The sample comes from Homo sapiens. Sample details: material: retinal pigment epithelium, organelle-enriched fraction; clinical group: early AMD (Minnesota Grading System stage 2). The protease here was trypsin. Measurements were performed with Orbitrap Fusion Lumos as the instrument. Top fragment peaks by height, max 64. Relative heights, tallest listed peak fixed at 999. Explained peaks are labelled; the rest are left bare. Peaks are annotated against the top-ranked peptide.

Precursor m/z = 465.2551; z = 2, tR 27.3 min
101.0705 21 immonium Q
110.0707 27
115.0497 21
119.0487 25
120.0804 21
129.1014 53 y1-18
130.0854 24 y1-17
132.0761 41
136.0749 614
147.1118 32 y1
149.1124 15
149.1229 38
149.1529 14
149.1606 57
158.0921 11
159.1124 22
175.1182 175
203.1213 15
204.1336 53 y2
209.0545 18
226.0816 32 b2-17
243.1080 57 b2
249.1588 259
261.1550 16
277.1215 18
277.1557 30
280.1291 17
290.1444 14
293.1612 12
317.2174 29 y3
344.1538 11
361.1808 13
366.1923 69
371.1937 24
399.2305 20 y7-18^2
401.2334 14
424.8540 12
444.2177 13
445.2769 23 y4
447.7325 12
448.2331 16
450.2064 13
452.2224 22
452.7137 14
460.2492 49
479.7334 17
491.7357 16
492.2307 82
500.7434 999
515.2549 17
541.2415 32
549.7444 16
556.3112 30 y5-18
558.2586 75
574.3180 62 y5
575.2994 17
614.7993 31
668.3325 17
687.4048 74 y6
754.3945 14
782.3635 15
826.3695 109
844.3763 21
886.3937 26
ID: NQIEQLGK - 90%
Precursor error: -2.3 ppm
Matched intensity: 14%
Cleavages seen: 6 of 7
Organism: Homo sapiens
Order not shown by the fragments: N1-Q2